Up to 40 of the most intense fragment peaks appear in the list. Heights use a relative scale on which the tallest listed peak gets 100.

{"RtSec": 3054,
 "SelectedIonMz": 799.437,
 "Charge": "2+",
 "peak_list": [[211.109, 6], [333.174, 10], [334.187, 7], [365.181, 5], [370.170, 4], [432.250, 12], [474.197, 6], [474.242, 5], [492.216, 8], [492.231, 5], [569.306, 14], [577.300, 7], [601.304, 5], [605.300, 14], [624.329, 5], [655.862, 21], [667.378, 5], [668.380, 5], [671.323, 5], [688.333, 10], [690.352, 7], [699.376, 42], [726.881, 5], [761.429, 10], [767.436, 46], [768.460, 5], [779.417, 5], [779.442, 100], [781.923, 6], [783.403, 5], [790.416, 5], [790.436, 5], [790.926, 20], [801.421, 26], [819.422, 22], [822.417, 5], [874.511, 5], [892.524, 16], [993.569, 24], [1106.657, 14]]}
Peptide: SLSGM(ox)LTLPLHVGEK, 0.99
Bonds covered: 9 of 14
Protein: Protein HP-20 homolog (Q2KIT0)
Position in protein: 151-165
Fragment assignments: y3 (333.174), y4 (432.250), b5-H2O (474.197), b5 (492.216), y5 (569.306), a6 (577.300), b6 (605.300), y12++ (655.862), y13-CH4SO++ (667.378), b7-H2O (688.333), y13++ (699.376), y7-H2O (761.429), parent-CH4SO++ (767.436), y7 (779.442), parent-H2O++ (790.436), parent-NH3++ (790.926), b8-H2O (801.421), b8 (819.422), y8-H2O (874.511), y8 (892.524), y9 (993.569), y10 (1106.657)

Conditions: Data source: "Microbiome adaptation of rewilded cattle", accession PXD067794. The biological source of the sample is Bos taurus. Conditions of this sample: material: feces; setting: rewilded free-ranging herd, forest and coastal foraging; extract: microbial cell protein, in-gel tryptic digest. The sample was digested using trypsin. The mass spectrometer used for acquisition was timsTOF Pro.